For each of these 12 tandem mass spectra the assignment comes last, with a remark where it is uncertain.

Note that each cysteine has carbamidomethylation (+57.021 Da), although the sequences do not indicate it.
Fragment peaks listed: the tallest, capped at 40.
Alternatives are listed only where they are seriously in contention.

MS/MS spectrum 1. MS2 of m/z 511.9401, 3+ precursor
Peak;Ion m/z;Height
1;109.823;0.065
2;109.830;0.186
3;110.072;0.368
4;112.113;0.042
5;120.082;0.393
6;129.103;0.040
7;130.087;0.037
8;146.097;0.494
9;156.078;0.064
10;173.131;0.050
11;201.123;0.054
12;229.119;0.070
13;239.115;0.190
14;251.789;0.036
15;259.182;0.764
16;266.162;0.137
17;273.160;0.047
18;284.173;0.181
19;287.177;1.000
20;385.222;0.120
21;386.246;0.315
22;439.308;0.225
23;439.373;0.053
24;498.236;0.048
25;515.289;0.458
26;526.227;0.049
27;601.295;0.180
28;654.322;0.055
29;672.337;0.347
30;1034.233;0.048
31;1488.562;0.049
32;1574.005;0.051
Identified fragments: y2 at 284.17; y3 at 385.22; y5 at 601.30; y6 at 672.34; b2 at 287.18; b3 at 386.25; b4 at 515.29; y1-H2O at 129.10; y1-NH3 at 130.09; y2-H2O at 266.16; y6-H2O at 654.32; a1 at 112.11; a2 at 259.18; SI-CO internal at 173.13; SI internal at 201.12; VE internal at 229.12; TH internal at 239.12; immonium H at 110.07; immonium F at 120.08
Sequence: (+26)-IFVEFSIASETHK
Reliability: probable
Mods: an acetaldehyde adduct on the N-terminus | Bond coverage: 7 of 12 | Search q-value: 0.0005 | Order not shown by the fragments: I1-F2, F5-I7, S9-E10, H12-K13

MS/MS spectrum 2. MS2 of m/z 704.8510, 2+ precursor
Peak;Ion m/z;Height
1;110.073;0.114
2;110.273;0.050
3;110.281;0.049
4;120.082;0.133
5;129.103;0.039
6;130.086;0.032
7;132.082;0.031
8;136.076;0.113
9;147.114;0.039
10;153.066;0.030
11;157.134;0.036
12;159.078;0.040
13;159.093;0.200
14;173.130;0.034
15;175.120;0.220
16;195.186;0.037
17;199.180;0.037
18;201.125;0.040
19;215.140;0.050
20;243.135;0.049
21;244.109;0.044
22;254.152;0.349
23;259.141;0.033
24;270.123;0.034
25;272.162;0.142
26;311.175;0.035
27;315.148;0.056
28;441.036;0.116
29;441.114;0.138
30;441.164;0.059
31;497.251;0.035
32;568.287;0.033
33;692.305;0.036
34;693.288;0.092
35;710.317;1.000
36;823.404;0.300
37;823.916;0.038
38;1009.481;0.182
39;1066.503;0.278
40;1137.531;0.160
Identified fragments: y1 at 175.12; y6 at 710.32; y7 at 823.40; y8 at 1009.48; y9 at 1066.50; y10 at 1137.53; b2 at 159.08; b3 at 272.16; y2-NH3 at 259.14; y6-H2O at 692.31; y6-NH3 at 693.29; b3-H2O at 254.15; b6-H2O at 568.29; SL-CO internal at 173.13; SL internal at 201.13; GW internal at 244.11; AGW internal at 315.15; immonium W at 159.09
Sequence: ASLAGWLP(ox)SSM(ox)TR
Reliability: likely

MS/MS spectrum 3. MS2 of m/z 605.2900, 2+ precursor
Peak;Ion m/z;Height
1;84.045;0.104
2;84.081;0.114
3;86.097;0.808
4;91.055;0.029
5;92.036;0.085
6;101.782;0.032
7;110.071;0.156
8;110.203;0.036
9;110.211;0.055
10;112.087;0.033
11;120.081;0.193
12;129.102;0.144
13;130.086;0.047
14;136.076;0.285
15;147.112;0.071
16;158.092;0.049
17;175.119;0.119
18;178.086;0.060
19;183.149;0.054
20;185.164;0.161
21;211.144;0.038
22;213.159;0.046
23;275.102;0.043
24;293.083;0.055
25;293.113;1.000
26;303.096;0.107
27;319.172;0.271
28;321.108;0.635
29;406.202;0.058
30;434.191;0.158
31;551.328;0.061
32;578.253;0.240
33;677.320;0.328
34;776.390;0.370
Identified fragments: y1 at 175.12; y3 at 319.17; y6 at 578.25; y7 at 677.32; b2 at 321.11; b3 at 434.19; b7 at 776.39; y1-NH3 at 158.09; b2-H2O at 303.10; a2 at 293.11; IV-CO internal at 185.16; IV internal at 213.16; immonium L/I at 86.10; immonium R-NH3 at 112.09; immonium Y at 136.08
Sequence: (ac)-DYIVVGSDSGR
Reliability: probable
Mods: acetylation on the N-terminus | Bond coverage: 7 of 10 | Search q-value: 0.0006 | Order not shown by the fragments: D1-Y2, G6-S7, S9-G10

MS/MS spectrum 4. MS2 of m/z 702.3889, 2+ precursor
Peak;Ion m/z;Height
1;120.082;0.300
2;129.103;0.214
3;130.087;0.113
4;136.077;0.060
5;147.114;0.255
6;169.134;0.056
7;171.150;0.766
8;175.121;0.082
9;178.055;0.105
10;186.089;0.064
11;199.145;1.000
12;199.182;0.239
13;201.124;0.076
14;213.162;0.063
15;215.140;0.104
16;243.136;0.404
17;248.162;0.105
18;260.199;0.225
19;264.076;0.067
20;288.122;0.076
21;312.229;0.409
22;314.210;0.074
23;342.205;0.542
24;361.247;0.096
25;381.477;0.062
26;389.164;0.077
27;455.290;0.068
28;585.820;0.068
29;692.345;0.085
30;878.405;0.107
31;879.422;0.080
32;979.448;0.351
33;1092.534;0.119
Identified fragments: y1 at 147.11; y2 at 260.20; y6 at 692.35; y8 at 878.41; y9 at 979.45; y10 at 1092.53; b2 at 199.15; b3 at 312.23; y1-H2O at 129.10; y1-NH3 at 130.09; a2 at 171.15; VL internal at 213.16; LT internal at 215.14; TGE internal at 288.12
Sequence: VVLLTGETS(fo)TDLK
Reliability: possible
Close rivals: VVLLTGETST(fo)DLK [unlikely]; VVLLTGET(fo)STDLK [unlikely]
Same sequence; the site is what is uncertain.

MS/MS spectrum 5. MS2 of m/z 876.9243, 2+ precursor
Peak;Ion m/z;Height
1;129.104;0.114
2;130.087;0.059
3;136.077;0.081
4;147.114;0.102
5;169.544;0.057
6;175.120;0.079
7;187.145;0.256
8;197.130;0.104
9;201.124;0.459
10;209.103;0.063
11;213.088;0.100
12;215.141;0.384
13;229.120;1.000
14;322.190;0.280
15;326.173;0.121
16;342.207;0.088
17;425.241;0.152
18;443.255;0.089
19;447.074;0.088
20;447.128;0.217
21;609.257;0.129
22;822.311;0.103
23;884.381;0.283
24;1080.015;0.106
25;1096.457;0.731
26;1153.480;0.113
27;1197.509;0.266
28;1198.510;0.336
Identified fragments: y1 at 147.11; y4 at 609.26; y6 at 884.38; y8 at 1096.46; y9 at 1197.51; b2 at 229.12; b3 at 342.21; b4 at 443.26; y1-H2O at 129.10; y1-NH3 at 130.09; b4-H2O at 425.24; a2 at 201.12; LT-CO internal at 187.15; LT-H2O internal at 197.13; PD internal at 213.09; LT internal at 215.14; y9+i at 1198.51
Sequence: VELTITPDFQW(diox)DEK
Reliability: probable
Mods: dioxidation on W11 | Bond coverage: 8 of 13 | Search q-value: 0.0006 | Order not shown by the fragments: V1-E2, P7-D8, F9-Q10, W11-E13

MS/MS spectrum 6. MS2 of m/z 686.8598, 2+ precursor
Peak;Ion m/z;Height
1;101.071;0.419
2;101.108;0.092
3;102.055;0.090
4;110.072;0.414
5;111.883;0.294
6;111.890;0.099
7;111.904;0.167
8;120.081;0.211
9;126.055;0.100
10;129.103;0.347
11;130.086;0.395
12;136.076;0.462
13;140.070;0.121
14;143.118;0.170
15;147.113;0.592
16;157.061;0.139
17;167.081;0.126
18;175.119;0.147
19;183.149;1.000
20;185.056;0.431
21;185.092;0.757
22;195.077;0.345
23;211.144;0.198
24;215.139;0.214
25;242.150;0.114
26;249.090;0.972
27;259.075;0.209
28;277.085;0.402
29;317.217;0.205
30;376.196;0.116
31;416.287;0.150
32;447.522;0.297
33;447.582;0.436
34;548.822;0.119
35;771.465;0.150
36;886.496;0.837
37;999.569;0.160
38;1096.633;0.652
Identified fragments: y1 at 147.11; y3 at 317.22; y4 at 416.29; y7 at 771.47; y8 at 886.50; y9 at 999.57; y10 at 1096.63; y10²⁺ at 548.82; b2 at 277.09; y1-H2O at 129.10; y1-NH3 at 130.09; b2-H2O at 259.08; a2 at 249.09; immonium Q at 101.07; immonium K at 101.11; immonium E at 102.06
Sequence: M(ox)EPLN(deam)NLQVAVK
Reliability: probable
Close rivals: M(ox)EPLNN(deam)LQVAVK [unlikely]
Same sequence; the site is what is uncertain.
Mods: oxidation on M1 and deamidation on N5 | Bond coverage: 7 of 11 | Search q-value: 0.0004 | Order not shown by the fragments: M1-E2, N6-Q8, A10-V11

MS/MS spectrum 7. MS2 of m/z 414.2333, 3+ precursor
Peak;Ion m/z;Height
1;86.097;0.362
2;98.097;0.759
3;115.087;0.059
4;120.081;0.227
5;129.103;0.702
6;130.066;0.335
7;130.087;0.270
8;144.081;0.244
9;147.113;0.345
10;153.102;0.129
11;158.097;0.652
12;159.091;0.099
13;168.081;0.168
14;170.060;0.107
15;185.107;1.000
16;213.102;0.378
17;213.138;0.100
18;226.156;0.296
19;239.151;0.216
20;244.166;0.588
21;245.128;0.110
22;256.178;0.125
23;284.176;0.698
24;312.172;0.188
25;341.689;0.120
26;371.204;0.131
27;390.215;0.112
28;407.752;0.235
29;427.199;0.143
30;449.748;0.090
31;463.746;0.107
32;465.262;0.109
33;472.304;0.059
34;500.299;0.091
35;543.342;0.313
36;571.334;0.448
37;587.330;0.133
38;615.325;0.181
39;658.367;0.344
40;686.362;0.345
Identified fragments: y1 at 147.11; y2 at 244.17; y7²⁺ at 407.75; y8²⁺ at 465.26; b2 at 312.17; b3 at 427.20; b5²⁺ at 341.69; b6²⁺ at 390.22; b7²⁺ at 463.75; y1-H2O at 129.10; y1-NH3 at 130.09; y2-H2O at 226.16; a1 at 98.10; a2 at 284.18; DVR internal at 371.20; VRPF internal at 500.30; immonium F at 120.08; immonium W at 159.09
Sequence: (+26)-VWDVRPFAPK
Reliability: probable
Mods: an acetaldehyde adduct on the N-terminus | Bond coverage: 7 of 9 | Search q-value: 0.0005 | Order not shown by the fragments: V1-W2, V4-R5

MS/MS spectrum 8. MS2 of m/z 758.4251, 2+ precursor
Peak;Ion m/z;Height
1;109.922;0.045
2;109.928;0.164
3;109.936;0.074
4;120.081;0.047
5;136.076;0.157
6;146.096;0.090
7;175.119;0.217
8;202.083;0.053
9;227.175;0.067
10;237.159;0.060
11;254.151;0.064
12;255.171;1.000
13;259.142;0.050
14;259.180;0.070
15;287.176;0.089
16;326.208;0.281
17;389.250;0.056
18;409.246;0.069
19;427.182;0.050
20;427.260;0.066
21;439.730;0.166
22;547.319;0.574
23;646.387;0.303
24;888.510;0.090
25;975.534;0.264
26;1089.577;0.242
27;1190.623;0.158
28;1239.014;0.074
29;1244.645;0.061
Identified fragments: y1 at 175.12; y3 at 389.25; y5 at 547.32; y6 at 646.39; y8 at 888.51; y9 at 975.53; y10 at 1089.58; y11 at 1190.62; b2 at 255.17; b3 at 326.21; b4 at 427.26; y2-NH3 at 259.14; y12-NH3 at 1244.65; b2-H2O at 237.16; b4-H2O at 409.25; a2 at 227.18; NS internal at 202.08
Sequence: (fo)-ILATNSELVGTLTR
Reliability: likely

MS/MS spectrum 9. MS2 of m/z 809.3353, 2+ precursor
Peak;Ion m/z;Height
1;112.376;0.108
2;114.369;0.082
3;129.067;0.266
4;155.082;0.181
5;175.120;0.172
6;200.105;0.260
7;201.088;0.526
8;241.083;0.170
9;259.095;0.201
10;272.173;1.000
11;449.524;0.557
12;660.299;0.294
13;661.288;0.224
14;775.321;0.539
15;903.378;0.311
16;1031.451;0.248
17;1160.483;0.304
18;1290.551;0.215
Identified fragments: y1 at 175.12; y2 at 272.17; y6 at 660.30; y7 at 775.32; y8 at 903.38; y9 at 1031.45; y10 at 1160.48; b2 at 129.07; b3 at 200.11; AE internal at 201.09; EE-H2O internal at 241.08; EE internal at 259.10
Sequence: GAAEEEQQDSGS(fo)EPR
Reliability: possible
Close rivals: GAAEEEQQDS(fo)GSEPR [possible]
Same sequence; the site is what is uncertain.

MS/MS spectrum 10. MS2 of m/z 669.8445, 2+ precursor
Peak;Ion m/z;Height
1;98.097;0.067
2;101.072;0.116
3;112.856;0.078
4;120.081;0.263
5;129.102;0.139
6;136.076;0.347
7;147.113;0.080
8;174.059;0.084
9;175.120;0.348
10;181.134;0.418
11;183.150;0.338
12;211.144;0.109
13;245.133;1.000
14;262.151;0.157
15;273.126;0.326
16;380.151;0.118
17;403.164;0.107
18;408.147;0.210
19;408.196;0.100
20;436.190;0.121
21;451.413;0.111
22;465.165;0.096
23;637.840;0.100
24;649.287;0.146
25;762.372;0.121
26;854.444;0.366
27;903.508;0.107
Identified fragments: y1 at 147.11; y7 at 903.51; b1 at 174.06; b2 at 273.13; b3 at 436.19; y1-H2O at 129.10; a2 at 245.13; a3 at 408.20; LEC internal at 403.16; immonium Q at 101.07; immonium Y at 136.08
Sequence: (+26)-M(ox)VYLLECLQK
Reliability: possible

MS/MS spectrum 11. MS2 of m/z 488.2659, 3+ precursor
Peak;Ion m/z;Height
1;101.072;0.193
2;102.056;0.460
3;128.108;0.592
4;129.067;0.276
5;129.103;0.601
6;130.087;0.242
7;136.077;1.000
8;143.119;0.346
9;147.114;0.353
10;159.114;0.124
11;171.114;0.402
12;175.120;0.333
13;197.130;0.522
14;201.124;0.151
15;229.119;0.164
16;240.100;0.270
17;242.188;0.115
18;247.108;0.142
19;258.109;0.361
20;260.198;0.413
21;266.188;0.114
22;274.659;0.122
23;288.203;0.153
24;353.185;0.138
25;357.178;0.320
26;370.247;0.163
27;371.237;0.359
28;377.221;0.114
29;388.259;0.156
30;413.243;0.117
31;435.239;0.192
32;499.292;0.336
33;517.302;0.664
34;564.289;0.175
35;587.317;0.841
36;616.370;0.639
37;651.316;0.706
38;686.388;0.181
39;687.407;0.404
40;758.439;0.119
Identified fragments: y1 at 147.11; y2 at 260.20; y3 at 388.26; y4 at 517.30; y5 at 616.37; y6 at 687.41; y7 at 758.44; b3 at 413.24; y1-H2O at 129.10; y1-NH3 at 130.09; y2-H2O at 242.19; y3-H2O at 370.25; y4-H2O at 499.29; y8-H2O²⁺ at 435.24; b2-H2O at 266.19; a1 at 128.11; AV-CO internal at 143.12; AV internal at 171.11; VE-CO internal at 201.12; VE internal at 229.12; EQ-H2O internal at 240.10; EQ internal at 258.11; VEQ internal at 357.18; immonium Q at 101.07; immonium E at 102.06; immonium Y at 136.08
Sequence: (ac)-LKEYEAAVEQLK
Reliability: probable
Mods: acetylation on the N-terminus | Bond coverage: 8 of 11 | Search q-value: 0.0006 | Order not shown by the fragments: L1-E3, Y4-E5

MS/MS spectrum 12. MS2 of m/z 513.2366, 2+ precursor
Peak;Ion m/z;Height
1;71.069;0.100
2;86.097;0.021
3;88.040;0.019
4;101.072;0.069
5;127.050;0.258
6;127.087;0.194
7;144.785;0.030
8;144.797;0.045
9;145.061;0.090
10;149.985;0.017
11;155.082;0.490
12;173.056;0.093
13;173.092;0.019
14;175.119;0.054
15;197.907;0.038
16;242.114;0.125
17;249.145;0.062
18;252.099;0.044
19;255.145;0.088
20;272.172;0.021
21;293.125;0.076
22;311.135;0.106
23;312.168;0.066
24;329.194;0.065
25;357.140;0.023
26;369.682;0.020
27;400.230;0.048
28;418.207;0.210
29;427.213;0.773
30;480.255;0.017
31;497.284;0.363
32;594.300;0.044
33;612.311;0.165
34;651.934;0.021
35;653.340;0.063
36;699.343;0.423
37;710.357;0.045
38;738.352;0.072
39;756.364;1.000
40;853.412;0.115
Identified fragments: y1 at 175.12; y2 at 272.17; y3 at 329.19; y4 at 400.23; y5 at 497.28; y5²⁺ at 249.15; y6 at 612.31; y7 at 699.34; y8 at 756.36; y9 at 853.41; y9²⁺ at 427.21; b2 at 173.06; y2-NH3 at 255.15; y3-NH3 at 312.17; y5-NH3 at 480.26; y6-H2O at 594.30; y8-H2O at 738.35; y8-H2O²⁺ at 369.68; y9-H2O²⁺ at 418.21; b3-H2O at 252.10; a2 at 145.06; a3 at 242.11; PG-CO internal at 127.09; PG internal at 155.08; DPGS internal at 357.14; immonium D at 88.04
Sequence: GDPGSS(fo)PAGPR
Reliability: probable
Mods: formylation on S6 | Bond coverage: 9 of 10 | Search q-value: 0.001 | Order not shown by the fragments: G1-D2

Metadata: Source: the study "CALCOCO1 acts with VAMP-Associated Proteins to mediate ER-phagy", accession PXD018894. The sample is from Homo sapiens. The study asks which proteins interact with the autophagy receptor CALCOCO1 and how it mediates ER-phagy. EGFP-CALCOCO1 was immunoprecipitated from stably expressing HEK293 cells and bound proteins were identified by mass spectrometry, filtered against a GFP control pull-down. Sample details: strain: Flp-In T-REx HEK293; material: cell lysate; genotype: stable expression of EGFP-CALCOCO1; treatment: bait: EGFP-CALCOCO1; extract: GFP immunoprecipitate. Enzymatic digestion was performed using trypsin. Measured on Q Exactive (HCD).